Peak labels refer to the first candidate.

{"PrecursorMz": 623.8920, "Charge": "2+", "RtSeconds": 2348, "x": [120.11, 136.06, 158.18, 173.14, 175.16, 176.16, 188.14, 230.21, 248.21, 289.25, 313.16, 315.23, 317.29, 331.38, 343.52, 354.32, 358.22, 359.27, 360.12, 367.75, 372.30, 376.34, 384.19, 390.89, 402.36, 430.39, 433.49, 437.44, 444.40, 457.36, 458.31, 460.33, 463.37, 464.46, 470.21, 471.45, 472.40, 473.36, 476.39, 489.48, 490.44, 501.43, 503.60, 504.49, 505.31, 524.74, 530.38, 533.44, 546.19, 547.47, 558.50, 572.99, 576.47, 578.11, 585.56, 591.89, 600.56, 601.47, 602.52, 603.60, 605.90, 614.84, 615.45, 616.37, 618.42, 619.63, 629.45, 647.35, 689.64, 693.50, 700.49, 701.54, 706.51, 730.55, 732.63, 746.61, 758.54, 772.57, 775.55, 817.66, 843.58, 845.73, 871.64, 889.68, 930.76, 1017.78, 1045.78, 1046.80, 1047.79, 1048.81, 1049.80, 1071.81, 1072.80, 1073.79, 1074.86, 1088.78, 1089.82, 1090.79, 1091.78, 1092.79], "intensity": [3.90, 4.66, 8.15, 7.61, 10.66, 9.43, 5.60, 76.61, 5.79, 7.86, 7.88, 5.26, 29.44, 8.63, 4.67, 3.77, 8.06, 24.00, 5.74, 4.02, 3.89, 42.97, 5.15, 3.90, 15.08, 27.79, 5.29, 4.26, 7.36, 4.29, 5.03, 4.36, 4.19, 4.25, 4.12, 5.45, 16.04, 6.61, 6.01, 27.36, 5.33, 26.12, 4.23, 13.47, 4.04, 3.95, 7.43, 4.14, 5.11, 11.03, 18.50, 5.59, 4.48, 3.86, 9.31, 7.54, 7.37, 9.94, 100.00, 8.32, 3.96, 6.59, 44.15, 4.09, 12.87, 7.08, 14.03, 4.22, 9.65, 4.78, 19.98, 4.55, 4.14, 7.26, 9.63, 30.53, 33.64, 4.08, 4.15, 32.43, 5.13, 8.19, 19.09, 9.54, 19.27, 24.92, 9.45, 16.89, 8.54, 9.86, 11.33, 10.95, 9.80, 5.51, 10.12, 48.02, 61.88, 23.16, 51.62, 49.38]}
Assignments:
mz,ion
376.34,y1
489.48,y2
618.42,y3
689.64,y4
746.61,y5
817.66,y6
930.76,y7
317.29,b1
430.39,b2
501.43,b3
558.50,b4
629.45,b5
758.54,b6
871.64,b7
359.27,y1-NH3
471.45,y2-H2O
472.40,y2-NH3
600.56,y3-H2O
289.25,a1
402.36,a2
730.55,a6
601.47,y3-NH3 or a5
360.12,y1-NH3+i
490.44,y2+i
Likeliest peptide: [+229.1629]-SLAGAELK[+229.1629]
Match confidence: secure, 99%
Molecular formula: C50[13C]8H101N11[15N]2O16 | Backbone bonds with an ion: 7 of 7 | From protein: Sulfhydryl oxidase 2 (QSOX2, Q6ZRP7) | Residues: 344-351 | Species: Homo sapiens | Neutral mass: 1245.769 Da | Order taken from the database: none

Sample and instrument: Sampled organism(s): Homo sapiens. The digesting enzyme was trypsin. Precursors were fragmented using HCD; instrument: Orbitrap Fusion. Low-resolution MS/MS; allow 0.5 m/z on fragment masses.